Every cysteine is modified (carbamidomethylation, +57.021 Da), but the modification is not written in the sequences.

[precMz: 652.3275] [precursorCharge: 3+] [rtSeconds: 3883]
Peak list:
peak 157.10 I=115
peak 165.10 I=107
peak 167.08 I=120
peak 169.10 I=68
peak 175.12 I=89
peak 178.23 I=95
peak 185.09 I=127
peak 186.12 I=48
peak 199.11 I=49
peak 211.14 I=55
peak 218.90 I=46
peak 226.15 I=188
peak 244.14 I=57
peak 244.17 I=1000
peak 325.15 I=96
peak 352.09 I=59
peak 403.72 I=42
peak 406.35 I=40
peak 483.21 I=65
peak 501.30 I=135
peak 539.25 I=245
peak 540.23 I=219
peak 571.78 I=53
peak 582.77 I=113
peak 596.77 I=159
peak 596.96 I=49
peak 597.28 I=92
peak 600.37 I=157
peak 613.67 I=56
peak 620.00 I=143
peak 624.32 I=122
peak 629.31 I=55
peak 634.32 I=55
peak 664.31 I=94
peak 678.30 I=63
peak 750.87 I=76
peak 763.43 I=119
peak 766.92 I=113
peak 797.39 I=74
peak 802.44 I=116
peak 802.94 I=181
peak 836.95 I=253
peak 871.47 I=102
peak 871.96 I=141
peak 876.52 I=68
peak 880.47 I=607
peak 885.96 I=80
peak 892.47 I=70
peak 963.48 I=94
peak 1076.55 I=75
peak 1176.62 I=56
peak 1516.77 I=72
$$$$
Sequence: PSS[Phospho]ASIRDANLYVSGLPK, 0.98
Modified residues: phosphorylation on S3
Molecular formula: C82H136N23O30P
Calculated monoisotopic mass: 1953.9561 Da
Precursor error: +2.3 ppm
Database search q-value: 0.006
Observed mass: 1953.961 Da
Residues whose order the peaks leave open: P1-S2, S5-R7, D8-A9, S14-L16, P17-K18
Fragment matches: y_2 244.17 | y_5 501.30 | y_6 600.37 | y_7 763.43 | y_8 876.52 | y_11 1176.62 | y_14++ 766.92 | y_15++ 802.44 | b_2 185.09 | b_3 352.09 | b_9++ 483.21 | b_10++ 540.23 | b_11++ 596.77 | b_12++ 678.30 | y_2-H2O 226.15 | y_16-H3PO4++ 836.95 | y_17-H3PO4++ 880.47 | b_2-H2O 167.08 | b_4-H3PO4 325.15 | b_12-H3PO4++ 629.31 | b_15-H3PO4++ 750.87 | a_2 157.10 | int(LP) 211.14 | y_15++ iso1 802.94

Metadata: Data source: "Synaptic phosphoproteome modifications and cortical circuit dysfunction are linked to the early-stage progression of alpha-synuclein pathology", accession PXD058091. The analysed material came from Mus musculus. Recorded for this sample: strain: C57; material: sensorimotor cortex homogenate; treatment: alpha-synuclein preformed fibrils; time: 3 months post-injection; extract: phosphopeptide enrichment (PolyMAC). Enzyme used for proteolysis: trypsin. Measured on Orbitrap Fusion Lumos (HCD).